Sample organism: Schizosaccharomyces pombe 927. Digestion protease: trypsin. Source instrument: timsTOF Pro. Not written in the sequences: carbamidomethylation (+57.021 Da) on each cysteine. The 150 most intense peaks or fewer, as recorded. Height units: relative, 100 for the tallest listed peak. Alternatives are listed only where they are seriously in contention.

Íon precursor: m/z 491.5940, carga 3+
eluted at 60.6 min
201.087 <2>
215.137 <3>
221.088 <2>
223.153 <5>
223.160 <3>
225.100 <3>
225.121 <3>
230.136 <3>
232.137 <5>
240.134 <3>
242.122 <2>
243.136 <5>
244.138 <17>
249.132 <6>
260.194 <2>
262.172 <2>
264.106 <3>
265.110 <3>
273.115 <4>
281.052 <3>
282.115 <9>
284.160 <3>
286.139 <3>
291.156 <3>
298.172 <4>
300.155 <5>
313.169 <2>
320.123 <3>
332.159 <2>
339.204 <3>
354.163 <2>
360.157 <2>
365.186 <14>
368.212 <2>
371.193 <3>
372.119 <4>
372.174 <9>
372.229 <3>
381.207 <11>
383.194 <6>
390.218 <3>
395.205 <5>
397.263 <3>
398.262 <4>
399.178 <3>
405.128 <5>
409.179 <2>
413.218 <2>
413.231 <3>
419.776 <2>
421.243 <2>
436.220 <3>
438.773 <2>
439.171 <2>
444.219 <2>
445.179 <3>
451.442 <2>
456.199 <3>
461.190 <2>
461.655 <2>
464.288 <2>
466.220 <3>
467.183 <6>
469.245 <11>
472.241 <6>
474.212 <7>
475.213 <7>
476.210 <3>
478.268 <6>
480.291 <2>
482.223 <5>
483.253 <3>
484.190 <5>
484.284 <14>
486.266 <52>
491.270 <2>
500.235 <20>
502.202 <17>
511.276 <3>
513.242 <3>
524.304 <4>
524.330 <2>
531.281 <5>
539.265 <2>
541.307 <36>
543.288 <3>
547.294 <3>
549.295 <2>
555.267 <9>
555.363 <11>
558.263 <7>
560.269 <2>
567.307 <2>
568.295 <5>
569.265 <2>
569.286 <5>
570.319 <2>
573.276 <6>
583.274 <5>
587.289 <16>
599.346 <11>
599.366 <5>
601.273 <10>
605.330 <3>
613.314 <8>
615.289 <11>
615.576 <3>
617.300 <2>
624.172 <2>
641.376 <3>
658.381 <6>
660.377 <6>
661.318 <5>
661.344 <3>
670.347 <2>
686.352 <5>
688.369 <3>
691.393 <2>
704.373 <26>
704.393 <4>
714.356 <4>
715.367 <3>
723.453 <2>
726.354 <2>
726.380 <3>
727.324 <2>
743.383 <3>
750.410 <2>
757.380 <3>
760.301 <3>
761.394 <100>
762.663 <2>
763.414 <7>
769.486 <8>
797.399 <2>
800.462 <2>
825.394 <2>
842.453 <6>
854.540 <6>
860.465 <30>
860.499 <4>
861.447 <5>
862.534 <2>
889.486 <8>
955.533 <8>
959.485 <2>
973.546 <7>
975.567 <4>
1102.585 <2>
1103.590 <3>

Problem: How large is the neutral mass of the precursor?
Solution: Multiplying (m/z − 1.00728) by 3 gives a neutral mass of 1471.760 Da.

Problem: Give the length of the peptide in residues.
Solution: Peptide length = 14 residues.

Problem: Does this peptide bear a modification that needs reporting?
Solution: No modifications to list.

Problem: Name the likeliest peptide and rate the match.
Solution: {"GAEIEIVGYGSHLK": 0.99}

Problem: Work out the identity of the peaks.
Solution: 260.194 is y2, 354.163 is EIE-H2O internal, 371.193 is b4, 372.174 is EIE internal, 381.207 is y7++, 395.205 is GSHL internal, 397.263 is y3, 445.179 is YGSH internal, 472.241 is a5, 478.268 is y9-H2O++, 482.223 is b5-H2O, 484.284 is y4, 500.235 is b5, 541.307 is y5, 543.288 is y10-NH3++, 613.314 is b6, 686.352 is y6-H2O, 704.373 is y6, 743.383 is y7-H2O, 761.394 is y7, 842.453 is y8-H2O, 860.465 is y8, 955.533 is y9-H2O, 973.546 is y9, 1102.585 is y10